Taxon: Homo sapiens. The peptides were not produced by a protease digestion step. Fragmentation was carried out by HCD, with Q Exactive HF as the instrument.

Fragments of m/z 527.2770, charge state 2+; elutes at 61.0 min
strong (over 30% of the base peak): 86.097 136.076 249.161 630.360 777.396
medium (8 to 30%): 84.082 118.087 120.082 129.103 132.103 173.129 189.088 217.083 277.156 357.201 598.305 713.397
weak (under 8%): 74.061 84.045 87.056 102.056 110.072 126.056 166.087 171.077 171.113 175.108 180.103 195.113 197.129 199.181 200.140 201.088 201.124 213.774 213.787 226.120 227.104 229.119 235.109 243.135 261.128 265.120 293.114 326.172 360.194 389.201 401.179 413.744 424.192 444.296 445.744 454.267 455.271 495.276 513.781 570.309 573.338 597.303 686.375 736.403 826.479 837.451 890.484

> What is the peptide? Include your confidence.
YLM[Oxidation]GERLGV
Confidence in the match: 99%
Alternative assignments: none

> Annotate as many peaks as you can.
immonium Y = 136.076 | a2 = 249.161 | immonium L/I = 86.097 | y6 = 630.360 | y7 = 777.396 | y7-64 = 713.397 | b2 = 277.156 | y7-64^2 = 357.201 | y1 = 118.087 | immonium E = 102.056 | y7^2 = 389.201 | parent-64^2 = 495.276 | y8-64 = 826.479 | y8^2 = 445.744 | immonium E-18 = 84.045 | y8-64^2 = 413.744 | y8 = 890.484 | y4 = 444.296 | y2 = 175.108 | b3 = 424.192 | int LG = 171.113 | int LM[Oxidation] = 261.128 | b3-64 = 360.194 | y5 = 573.338